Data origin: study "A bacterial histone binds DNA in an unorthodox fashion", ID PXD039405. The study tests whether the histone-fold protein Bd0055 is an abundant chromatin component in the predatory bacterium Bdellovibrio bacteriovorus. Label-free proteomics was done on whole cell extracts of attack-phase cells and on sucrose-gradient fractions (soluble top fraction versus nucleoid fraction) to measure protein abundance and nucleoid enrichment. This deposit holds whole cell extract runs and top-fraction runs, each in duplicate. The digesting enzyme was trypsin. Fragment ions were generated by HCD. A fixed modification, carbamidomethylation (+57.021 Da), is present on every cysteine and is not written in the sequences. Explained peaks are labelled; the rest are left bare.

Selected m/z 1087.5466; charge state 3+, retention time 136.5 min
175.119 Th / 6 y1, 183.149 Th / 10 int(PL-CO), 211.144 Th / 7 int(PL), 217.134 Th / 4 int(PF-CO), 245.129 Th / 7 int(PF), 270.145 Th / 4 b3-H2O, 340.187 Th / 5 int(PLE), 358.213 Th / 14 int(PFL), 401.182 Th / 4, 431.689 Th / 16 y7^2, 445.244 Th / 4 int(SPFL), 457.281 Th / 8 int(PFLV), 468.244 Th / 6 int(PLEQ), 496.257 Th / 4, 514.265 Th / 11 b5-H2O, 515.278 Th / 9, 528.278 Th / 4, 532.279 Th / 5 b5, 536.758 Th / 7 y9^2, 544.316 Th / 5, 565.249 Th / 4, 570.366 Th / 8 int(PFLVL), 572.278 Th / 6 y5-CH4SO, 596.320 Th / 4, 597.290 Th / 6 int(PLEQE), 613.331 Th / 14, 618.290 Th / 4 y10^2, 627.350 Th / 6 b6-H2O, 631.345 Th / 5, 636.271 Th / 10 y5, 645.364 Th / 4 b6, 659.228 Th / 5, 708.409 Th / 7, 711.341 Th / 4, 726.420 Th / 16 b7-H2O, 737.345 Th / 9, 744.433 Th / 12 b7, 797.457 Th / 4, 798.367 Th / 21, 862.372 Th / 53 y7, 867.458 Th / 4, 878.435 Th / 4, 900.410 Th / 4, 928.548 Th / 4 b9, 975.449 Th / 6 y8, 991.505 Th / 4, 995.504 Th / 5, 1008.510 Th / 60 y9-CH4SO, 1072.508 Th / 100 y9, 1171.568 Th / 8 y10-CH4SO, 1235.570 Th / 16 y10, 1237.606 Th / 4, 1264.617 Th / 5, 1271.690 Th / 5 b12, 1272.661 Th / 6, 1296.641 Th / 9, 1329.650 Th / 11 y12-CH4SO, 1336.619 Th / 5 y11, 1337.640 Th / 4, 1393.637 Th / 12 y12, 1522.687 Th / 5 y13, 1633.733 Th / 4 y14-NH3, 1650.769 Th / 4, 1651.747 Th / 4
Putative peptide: LSSPFLVLATQNPLEQEGTYPLPEAQM(ox)DR
Chance of being right: 99%
Calculated mass: 3259.6071 Da
Matched intensity: 75%
Cleavages seen: 14 of 28
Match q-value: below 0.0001
From protein: ATPase (B9G79_05365, A0A1Z3ND71)
Residues: 143-171
Organism: Bdellovibrio bacteriovorus
Precursor neutral mass: 3259.618 Da